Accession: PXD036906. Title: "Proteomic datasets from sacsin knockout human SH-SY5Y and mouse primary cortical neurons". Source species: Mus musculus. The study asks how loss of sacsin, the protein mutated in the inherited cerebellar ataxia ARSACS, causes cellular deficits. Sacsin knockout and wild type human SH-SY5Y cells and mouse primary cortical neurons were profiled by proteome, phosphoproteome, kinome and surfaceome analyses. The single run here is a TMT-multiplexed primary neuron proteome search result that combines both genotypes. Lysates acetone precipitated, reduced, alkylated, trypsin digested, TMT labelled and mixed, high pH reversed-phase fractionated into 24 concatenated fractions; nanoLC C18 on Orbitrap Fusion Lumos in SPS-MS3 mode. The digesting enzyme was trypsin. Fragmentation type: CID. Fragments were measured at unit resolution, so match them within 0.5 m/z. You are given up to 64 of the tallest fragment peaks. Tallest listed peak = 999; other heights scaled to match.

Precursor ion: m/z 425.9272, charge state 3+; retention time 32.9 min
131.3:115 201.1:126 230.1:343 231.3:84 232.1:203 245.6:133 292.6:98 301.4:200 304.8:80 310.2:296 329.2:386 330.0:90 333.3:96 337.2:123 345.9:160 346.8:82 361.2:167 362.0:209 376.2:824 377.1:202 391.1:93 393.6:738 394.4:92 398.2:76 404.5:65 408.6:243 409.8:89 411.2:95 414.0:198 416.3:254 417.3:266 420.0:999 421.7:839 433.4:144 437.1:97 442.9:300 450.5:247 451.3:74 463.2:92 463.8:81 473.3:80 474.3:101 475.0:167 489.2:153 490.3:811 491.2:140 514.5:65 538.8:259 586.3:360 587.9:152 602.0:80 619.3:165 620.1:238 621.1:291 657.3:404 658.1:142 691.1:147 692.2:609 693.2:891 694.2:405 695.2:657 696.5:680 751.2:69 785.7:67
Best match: [TMT6plex]-VASVAENK[TMT6plex] - likely; else [TMT6plex]-VGISAENK[TMT6plex] - unlikely
Measured neutral mass: 1274.760 Da
Ion assignments (best match):
420.0,p-H2O+++
376.2,y1
490.3,y2
393.6,b6++
657.3,b5
329.2,b1 or b5++
586.3,b4
310.2,y3++
377.1,y1 isotope
619.3,y3
345.9,y4++
658.1,b5 isotope
491.2,y2 isotope
245.6,y2++
474.3,y7++